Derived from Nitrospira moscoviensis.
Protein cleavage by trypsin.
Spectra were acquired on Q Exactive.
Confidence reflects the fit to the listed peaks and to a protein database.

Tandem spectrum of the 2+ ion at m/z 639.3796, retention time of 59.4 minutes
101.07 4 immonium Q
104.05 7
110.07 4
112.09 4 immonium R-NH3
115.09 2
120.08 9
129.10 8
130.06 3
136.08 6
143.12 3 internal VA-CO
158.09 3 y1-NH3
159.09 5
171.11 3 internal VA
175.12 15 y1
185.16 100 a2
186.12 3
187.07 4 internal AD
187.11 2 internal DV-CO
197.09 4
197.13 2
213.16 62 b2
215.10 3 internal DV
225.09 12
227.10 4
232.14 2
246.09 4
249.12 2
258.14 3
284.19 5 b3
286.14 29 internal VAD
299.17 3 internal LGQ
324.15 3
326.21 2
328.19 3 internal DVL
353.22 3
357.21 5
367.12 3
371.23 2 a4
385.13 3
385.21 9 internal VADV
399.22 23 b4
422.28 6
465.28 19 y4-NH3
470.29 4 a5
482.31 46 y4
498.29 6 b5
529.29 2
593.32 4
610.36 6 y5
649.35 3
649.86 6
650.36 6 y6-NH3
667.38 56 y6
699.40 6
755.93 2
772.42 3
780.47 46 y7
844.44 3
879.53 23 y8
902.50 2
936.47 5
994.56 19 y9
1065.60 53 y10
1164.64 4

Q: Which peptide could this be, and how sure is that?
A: IVADVLGQPPLR
Confidence in the match: very strong, 99%

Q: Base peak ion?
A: The ion at m/z 185.16 is a2, corresponding to the first 2 residues (IV), charge 1+, minus CO.